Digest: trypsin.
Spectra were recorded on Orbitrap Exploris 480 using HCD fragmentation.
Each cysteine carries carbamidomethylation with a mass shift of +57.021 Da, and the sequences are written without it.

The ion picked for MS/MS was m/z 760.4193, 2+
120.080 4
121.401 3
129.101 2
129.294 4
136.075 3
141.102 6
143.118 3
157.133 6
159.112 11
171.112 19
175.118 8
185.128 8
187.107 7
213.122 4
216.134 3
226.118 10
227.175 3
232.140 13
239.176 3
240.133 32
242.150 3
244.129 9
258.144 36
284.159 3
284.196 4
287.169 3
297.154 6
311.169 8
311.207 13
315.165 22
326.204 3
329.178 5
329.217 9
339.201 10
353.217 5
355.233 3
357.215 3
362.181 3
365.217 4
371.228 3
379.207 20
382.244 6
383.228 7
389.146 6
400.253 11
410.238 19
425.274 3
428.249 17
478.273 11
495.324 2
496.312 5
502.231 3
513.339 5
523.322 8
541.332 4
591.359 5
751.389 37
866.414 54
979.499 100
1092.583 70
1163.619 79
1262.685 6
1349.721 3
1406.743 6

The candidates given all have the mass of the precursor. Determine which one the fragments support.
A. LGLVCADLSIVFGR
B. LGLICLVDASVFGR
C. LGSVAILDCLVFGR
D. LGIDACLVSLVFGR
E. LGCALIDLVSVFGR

Option C.

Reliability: confident
Matched peaks:
120.080  imm. F
143.118  a2
157.133  int(AI-CO)
159.112  int(SV-CO)
171.112  b2
175.118  y1
185.128  int(AI)
187.107  int(SV)
226.118  int(GSV-H2O)
227.175  int(IL)
232.140  y2
240.133  b3-H2O
244.129  int(GSV)
258.144  b3
284.196  int(VAI)
315.165  int(GSVA)
329.217  a4
339.201  b4-H2O
357.215  b4
362.181  y3-NH3
371.228  int(SVAI)
379.207  y3
389.146  int(LDC)
400.253  a5
410.238  b5-H2O
428.249  b5
478.273  y4
502.231  int(ILDC)
513.339  a6
523.322  b6-H2O
541.332  b6
591.359  y5
751.389  y6
866.414  y7
979.499  y8
1092.583  y9
1163.619  y10
1262.685  y11
1349.721  y12
1406.743  y13